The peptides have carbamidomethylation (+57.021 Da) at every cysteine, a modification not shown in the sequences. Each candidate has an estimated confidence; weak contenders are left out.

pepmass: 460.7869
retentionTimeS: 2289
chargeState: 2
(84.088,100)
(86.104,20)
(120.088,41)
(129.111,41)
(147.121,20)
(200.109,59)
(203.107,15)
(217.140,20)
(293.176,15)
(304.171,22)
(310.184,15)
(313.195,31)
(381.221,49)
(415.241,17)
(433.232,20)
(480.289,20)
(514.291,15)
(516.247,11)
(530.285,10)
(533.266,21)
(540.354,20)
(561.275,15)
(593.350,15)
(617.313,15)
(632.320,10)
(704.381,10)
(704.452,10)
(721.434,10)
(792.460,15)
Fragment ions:
y(3) +SFK: 381.221
y(4) +V: 480.289
y(5) +L: 593.350
y(6) +Q: 721.434
y(7) +A: 792.460
b(5): 540.354
y(6)-NH3: 704.381
b(3)-H2O: 310.184
int. AQL: 313.195
Candidate sequences:
#1 KAQLVSFK (firm, 99%)
Modifications: none | Theoretical neutral mass: 919.5491 Da | Precursor mass error: +11.0 ppm | Explained intensity: 27% | Cleavages seen: 5 of 7 | Order not shown by the fragments: S6-K8

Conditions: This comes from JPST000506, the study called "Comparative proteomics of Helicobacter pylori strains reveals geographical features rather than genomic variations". The sample: organism: Helicobacter pylori. Proteins were subjected to digestion with trypsin.